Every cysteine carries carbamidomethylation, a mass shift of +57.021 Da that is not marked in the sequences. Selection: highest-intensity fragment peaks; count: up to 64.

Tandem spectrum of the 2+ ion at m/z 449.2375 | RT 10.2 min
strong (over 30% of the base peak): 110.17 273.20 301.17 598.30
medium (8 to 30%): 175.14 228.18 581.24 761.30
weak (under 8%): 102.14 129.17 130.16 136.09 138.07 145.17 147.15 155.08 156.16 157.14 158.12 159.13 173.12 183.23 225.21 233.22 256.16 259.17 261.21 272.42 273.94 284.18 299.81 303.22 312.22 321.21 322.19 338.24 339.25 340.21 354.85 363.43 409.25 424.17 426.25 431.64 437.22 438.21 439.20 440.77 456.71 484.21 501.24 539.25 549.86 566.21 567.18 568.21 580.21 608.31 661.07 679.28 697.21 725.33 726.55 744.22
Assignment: TAWLNHR 98%
Theoretical neutral mass: 896.4617 Da | Matched intensity: 19% | Bonds covered: 4 of 6 | Observed mass: 896.460 Da
Fragment ions: {"Imm-H": 110.17, "a2": 145.17, "b2-18": 155.08, "Imm-W": 159.13, "b2": 173.12, "y1": 175.14, "y3": 426.25, "y4": 539.25, "b5-18": 568.21, "y5": 725.33}

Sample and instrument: The study covers Homo sapiens and Human coronavirus OC43. The study maps the subcellular location of human proteins by immuno-capture of organelles and subcellular structures from HEK293 cells carrying CRISPR-introduced endogenous tags, followed by mass spectrometry. It also profiles how protein localization changes after infection with coronavirus OC43. A centrifugation-based nuclear/organelle/cytosol fractionation complements the immunoprecipitations. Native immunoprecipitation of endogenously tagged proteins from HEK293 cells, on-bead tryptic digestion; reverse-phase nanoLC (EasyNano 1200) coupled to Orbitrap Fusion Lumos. Sample details: strain: HEK293; material: cells. Proteins were digested with trypsin. Instrument used: Orbitrap Fusion Lumos. Fragmentation used: HCD. MS2 resolution: low (0.5 m/z tolerance).